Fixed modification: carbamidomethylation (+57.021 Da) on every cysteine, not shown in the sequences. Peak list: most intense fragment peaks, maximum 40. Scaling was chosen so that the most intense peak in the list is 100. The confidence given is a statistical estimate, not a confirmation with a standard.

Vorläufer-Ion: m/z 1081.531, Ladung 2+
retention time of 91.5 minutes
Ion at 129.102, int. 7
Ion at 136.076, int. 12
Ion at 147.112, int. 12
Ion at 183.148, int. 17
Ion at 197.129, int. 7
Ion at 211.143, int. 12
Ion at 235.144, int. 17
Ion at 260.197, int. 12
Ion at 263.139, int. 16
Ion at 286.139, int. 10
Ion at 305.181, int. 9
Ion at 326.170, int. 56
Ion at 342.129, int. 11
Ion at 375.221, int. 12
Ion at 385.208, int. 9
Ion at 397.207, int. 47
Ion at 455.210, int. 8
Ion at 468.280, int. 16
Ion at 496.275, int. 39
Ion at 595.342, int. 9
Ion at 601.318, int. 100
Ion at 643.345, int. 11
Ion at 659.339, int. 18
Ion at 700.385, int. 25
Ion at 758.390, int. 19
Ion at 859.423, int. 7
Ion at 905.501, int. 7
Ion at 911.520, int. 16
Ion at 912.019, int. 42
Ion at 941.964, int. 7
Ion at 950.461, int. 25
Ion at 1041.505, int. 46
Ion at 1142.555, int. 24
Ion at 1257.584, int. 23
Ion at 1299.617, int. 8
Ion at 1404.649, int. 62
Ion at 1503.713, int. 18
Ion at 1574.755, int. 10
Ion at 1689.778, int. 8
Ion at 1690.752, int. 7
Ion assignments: 147.112: y1 +K, 260.197: y2 +I, 375.221: y3 +D, 601.318: y5 +PE, 700.385: y6 +V, 1041.505: y9 +PED, 1142.555: y10 +T, 1257.584: y11 +D, 1404.649: y12 +F, 1503.713: y13 +V, 1574.755: y14 +A, 1689.778: y15 +D, 950.461: y17++ +PL, 263.139: b2 +VY, 659.339: b6, 129.102: y1-H2O, 235.144: a2, 183.148: PL-CO internal, 197.129: VP internal, 211.143: PL internal, 286.139: DAV internal, 326.170: PLD internal, 342.129: PED internal, 397.207: PLDA internal, 455.210: PEDI internal, 496.275: PLDAV internal, 643.345: PLDAVF internal, 136.076: imm Y
Candidate peptides:
  VYPLDAVFDTPEDVPEDIK (confidence 99%)
Mods: none
Chemical formula: C99H148N20O34
Calculated mass: 2161.0467 Da
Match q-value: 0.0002
Precursor neutral mass: 2161.047 Da
Residues whose order the peaks leave open: V1-Y2, P3-L4, P11-D13, P15-E16

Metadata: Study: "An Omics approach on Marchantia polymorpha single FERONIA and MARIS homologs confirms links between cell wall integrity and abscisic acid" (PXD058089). Organism(s): Marchantia polymorpha. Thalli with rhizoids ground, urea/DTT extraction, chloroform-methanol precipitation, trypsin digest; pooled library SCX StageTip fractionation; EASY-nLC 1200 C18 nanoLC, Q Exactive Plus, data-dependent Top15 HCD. Sample conditions: run type: fraction series; material: thallus with rhizoids; pooled conditions: Tak-1, Tak-2, Mpfer-1, Mpmri-1; extract: strong cation exchange fractionation; fraction: SCX fraction 5. The proteins had been digested by trypsin. MS/MS on Q Exactive Plus, fragmentation by HCD.